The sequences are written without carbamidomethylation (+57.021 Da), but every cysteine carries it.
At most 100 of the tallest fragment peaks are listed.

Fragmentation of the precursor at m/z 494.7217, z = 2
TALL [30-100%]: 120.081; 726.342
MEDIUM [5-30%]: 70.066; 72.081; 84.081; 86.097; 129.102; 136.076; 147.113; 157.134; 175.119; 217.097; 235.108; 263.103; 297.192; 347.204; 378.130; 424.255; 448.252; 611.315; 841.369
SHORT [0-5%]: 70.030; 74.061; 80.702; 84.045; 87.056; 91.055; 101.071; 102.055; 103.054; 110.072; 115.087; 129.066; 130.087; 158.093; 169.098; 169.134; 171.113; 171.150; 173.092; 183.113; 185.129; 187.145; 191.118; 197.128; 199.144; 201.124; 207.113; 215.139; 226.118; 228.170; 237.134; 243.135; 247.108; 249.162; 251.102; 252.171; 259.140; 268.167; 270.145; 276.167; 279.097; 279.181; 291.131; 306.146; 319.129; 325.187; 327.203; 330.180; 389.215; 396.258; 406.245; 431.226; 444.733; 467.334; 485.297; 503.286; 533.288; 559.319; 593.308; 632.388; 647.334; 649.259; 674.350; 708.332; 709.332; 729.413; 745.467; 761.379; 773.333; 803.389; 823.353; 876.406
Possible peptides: {"FDDYTATR": "99%"}
Modifications: none
Formula: C43H61N11O16
Monoisotopic mass: 987.4298 Da
Precursor error: -0.9 ppm
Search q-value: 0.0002
Taxon: Segatella baroniae
Measured neutral mass: 987.429 Da
Order taken from the database: none
Peak labels:
m/z 74.061: Imm-T
m/z 120.081: Imm-F
m/z 136.076: Imm-Y
m/z 158.093: y_1-NH3
m/z 173.092: int. TA
m/z 175.119: y_1
m/z 235.108: a_2
m/z 251.102: int. DY-CO
m/z 259.140: y_2-NH3
m/z 263.103: b_2
m/z 276.167: y_2
m/z 279.097: int. DY
m/z 330.180: y_3-NH3
m/z 347.204: y_3
m/z 378.130: b_3
m/z 431.226: y_4-NH3
m/z 448.252: y_4
m/z 593.308: y_5-H2O
m/z 611.315: y_5
m/z 708.332: y_6-H2O
m/z 726.342: y_6
m/z 823.353: y_7-H2O
m/z 841.369: y_7

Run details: The sample is from Segatella baroniae B14. Recorded for this sample: strain: B14; material: cells; medium: M2-B. Proteolysis was carried out with trypsin. Spectra were acquired by HCD fragmentation; the instrument was Q Exactive HF.